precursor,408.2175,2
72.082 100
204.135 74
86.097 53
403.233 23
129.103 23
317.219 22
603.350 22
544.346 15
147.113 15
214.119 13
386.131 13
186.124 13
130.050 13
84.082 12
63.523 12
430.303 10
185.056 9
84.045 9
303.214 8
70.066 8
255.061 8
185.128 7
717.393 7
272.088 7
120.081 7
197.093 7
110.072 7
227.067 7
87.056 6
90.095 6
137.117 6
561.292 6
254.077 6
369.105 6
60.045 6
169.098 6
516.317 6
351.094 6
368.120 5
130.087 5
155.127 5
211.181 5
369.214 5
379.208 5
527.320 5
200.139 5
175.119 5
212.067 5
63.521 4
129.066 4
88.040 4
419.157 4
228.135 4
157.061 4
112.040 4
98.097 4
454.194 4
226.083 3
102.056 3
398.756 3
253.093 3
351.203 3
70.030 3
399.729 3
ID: [+42.0106]-DNNLLGK
Assignment confidence: moderate
Measured neutral mass: 814.420 Da
Assigned peaks: 84.082 = immonium K-NH3 | 86.097 = immonium L/I | 87.056 = immonium N | 88.040 = immonium D | 129.103 = y1-H2O | 130.050 = a1 | 130.087 = y1-NH3 | 147.113 = y1 | 186.124 = y2-H2O | 204.135 = y2 | 254.077 = b2-H2O | 255.061 = b2-NH3 | 272.088 = b2 | 317.219 = y3 | 368.120 = b3-H2O | 369.105 = b3-NH3 | 386.131 = b3 | 430.303 = y4 | 527.320 = y5-NH3 | 544.346 = y5

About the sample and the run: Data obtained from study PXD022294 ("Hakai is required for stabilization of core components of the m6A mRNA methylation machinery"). Taxonomy: Drosophila melanogaster. Experimental condition: strain: S2R+; material: cells; silac mix: Hakai knockdown (heavy) vs lacZ control knockdown (light), forward. The proteins had been digested by trypsin. MS instrument: Q Exactive Plus | fragmentation: HCD.